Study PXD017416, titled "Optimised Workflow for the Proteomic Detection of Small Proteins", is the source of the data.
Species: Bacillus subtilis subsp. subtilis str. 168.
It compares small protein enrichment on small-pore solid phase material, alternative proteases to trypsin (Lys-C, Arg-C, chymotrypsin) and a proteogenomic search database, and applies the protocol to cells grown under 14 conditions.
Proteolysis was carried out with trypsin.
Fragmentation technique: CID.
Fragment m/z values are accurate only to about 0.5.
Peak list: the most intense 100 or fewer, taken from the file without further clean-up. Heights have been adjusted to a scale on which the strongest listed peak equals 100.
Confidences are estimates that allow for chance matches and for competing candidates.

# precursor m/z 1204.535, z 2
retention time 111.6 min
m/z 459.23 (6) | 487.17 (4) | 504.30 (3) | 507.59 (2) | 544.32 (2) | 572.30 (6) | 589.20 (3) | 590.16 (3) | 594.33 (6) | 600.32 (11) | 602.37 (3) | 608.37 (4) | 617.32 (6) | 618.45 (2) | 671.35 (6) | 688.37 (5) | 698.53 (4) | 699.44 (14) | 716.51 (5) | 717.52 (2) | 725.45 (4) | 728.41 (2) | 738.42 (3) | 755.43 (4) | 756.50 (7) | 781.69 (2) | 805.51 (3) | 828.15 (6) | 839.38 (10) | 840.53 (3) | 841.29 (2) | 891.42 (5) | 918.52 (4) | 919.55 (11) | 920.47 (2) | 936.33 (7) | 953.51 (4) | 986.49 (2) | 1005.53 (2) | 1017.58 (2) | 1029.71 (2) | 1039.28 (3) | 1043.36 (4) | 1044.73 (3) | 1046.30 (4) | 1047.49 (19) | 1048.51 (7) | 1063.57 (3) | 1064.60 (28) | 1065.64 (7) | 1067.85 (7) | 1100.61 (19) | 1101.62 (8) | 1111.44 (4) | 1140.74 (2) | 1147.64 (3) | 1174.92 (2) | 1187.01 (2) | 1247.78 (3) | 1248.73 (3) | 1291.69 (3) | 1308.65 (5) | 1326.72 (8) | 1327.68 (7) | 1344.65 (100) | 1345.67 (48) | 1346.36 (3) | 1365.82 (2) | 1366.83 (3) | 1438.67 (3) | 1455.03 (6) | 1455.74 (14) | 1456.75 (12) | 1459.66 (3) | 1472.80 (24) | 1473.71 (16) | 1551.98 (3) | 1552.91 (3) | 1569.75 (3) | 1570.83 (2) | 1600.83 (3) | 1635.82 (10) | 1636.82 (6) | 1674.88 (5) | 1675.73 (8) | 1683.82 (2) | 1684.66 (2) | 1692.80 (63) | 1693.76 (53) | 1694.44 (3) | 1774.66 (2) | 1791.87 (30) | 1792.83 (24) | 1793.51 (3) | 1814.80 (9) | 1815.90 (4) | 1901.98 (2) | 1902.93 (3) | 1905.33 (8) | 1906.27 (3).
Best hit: (cam)-GC(cam)TGAIVGYQPFGGFNMSGTDSK (50%); anything else (50%)
Observed mass: 2407.055 Da
Annotation: 504.30 b5, 594.33 y6, 600.32 b6-NH3, 617.32 b6, 618.45 b6 M+1, 688.37 a7, 698.53 b7-H2O, 699.44 b7-NH3, 716.51 b7, 717.52 b7 M+1, 725.45 y7, 755.43 b8-H2O, 839.38 y8, 840.53 y8 M+1, 918.52 b9-H2O, 986.49 y9, 1047.49 b10-NH3, 1048.51 b10-NH3 M+1, 1064.60 b10, 1065.64 b10 M+1, 1100.61 y11, 1101.62 y11 M+1, 1147.64 y22 2+, 1291.69 b12-NH3, 1308.65 b12, 1326.72 y13-H2O, 1344.65 y13, 1345.67 y13 M+1, 1365.82 b13, 1455.74 y14-NH3, 1456.75 y14-NH3 M+1, 1472.80 y14, 1473.71 y14 M+1, 1569.75 b15, 1570.83 b15 M+1, 1635.82 y15, 1636.82 y15 M+1, 1674.88 y16-H2O, 1675.73 y16-NH3, 1683.82 b16, 1684.66 b16 M+1, 1692.80 y16, 1693.76 y16 M+1, 1791.87 y17, 1792.83 y17 M+1, 1814.80 b17, 1815.90 b17 M+1, 1901.98 b18, 1902.93 b18 M+1